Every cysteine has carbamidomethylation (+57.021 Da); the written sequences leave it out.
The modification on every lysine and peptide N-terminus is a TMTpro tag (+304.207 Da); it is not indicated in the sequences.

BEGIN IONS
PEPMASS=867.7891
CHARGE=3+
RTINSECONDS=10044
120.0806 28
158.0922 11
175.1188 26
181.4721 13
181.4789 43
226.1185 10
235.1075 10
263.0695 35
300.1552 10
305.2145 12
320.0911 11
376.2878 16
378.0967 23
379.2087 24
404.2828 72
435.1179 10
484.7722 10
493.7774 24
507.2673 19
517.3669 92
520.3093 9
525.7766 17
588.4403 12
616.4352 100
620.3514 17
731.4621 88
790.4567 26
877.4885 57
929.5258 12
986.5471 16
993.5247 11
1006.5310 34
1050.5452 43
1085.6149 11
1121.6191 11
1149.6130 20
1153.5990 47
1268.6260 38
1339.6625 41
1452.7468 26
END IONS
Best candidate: VLVDM[Oxidation]DGVLADFESGLLQGFR (confidence 99%)
Share of listed intensity explained: 88%
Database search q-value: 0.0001
Matched peaks:
616.4352 → b3
517.3669 → b2
731.4621 → b4
404.2828 → b1
877.4885 → y8
1153.5990 → y10
1050.5452 → b7
1339.6625 → y12
1268.6260 → y11
263.0695 → internal-DM[Oxidation]
1006.5310 → y9
120.0806 → Imm-F
175.1188 → y1
1452.7468 → y13
790.4567 → y7
379.2087 → y3
378.0967 → internal-DM[Oxidation]D
1149.6130 → b8
507.2673 → y4
620.3514 → y5
376.2878 → a1
986.5471 → b7-CH4SO
305.2145 → cleaved tag
929.5258 → b6-CH4SO
588.4403 → a3
1121.6191 → a8
993.5247 → b6
1085.6149 → b8-CH4SO
158.0922 → y1-NH3
320.0911 → internal-M[Oxidation]DG
300.1552 → internal-LAD
435.1179 → internal-DM[Oxidation]DG

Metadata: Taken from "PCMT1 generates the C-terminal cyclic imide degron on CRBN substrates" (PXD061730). Organisms in this study: Homo sapiens and Mus musculus. Cleavage enzyme: trypsin. Fragmentation by HCD; spectra measured on Orbitrap Eclipse.